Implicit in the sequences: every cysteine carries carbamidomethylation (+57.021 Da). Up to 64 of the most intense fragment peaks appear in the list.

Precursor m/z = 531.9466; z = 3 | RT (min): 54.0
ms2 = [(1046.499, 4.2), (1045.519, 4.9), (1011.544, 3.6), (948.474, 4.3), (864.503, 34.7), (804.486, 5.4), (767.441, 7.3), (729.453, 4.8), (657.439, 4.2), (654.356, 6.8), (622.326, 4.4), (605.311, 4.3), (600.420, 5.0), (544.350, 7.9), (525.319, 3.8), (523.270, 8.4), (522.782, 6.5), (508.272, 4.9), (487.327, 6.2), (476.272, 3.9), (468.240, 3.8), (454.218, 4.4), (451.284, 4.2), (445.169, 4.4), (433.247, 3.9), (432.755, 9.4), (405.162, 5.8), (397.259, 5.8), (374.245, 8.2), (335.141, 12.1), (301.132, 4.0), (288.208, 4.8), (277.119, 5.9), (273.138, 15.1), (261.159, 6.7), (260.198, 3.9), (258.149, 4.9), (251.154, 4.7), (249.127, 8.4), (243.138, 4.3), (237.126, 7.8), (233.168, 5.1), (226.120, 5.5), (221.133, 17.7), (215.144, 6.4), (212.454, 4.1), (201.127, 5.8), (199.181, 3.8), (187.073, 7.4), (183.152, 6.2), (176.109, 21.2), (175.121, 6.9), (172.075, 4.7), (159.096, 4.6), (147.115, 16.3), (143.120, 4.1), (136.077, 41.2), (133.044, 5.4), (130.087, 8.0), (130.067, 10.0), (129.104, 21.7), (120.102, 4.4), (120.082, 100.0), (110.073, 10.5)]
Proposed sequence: FTYGNFPLEQHLK [99%]
Mods: none; Mass error: +12.1 ppm; Matched intensity: 54%; Backbone bonds with an ion: 9 of 12; Protein: Presequence protease, mitochondrial (PITRM1, Q5JRX3); Taxon: Homo sapiens
What each peak is: 110.073 = Imm-H, 120.082 = Imm-F, 129.104 = y1-H2O, 130.087 = y1-NH3, 136.077 = Imm-Y, 147.115 = y1, 172.075 = GN internal, 221.133 = a2, 243.138 = LE internal, 249.127 = b2, 251.154 = HL internal, 260.198 = y2, 397.259 = y3, 432.755 = y7 2+, 525.319 = y4, 605.311 = PLEQH internal, 654.356 = y5, 767.441 = y6, 864.503 = y7, 1011.544 = y8

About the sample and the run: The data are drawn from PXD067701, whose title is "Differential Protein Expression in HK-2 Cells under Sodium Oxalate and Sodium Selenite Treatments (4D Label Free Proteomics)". The analysed material came from Homo sapiens. Conditions of this sample: strain: HK-2; material: cells. The protease here was trypsin. MS/MS on Q Exactive, fragmentation by HCD.